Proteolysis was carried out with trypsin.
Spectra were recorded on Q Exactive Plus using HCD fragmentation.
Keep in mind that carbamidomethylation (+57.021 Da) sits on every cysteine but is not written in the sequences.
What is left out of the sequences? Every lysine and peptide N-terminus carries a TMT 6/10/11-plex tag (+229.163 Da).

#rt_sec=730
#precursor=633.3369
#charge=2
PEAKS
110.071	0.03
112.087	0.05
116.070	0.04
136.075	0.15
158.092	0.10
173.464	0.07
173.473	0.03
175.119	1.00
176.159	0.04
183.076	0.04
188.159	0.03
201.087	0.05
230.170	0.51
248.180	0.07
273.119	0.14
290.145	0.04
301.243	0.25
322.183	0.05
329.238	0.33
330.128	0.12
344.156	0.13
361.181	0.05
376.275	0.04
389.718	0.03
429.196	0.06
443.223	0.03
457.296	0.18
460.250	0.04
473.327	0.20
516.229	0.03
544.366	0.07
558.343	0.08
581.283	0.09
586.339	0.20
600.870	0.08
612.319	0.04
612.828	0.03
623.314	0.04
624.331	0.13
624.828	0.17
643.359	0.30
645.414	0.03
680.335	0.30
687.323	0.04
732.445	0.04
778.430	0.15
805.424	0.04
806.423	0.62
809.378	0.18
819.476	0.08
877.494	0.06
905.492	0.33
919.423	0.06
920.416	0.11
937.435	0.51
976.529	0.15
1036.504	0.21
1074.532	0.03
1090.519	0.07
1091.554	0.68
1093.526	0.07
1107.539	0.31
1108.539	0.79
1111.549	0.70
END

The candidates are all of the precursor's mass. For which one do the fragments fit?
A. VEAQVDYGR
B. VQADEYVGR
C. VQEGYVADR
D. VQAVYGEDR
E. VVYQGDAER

C

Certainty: confident, 99%
Peak annotations: 175.12: y1, 1091.55: b8, 806.42: b5, 937.44: y8, 230.17: tag ion, 905.49: b6, 329.24: b1, 643.36: b4, 680.34: y6, 301.24: a1, 586.34: b3, 809.38: y7, 457.30: b2, 624.83: prec-NH3++, 136.08: immonium Y, 976.53: b7, 778.43: a5, 273.12: y2-NH3, 344.16: y3-NH3, 624.33: prec-H2O++, 920.42: y8-NH3, 158.09: y1-NH3, 558.34: a3, 877.49: a6, 919.42: y8-H2O, 112.09: immonium R-NH3, 361.18: y3, 460.25: y4, 290.15: y2, 623.31: y5, 1074.53: b8-NH3, 443.22: y4-NH3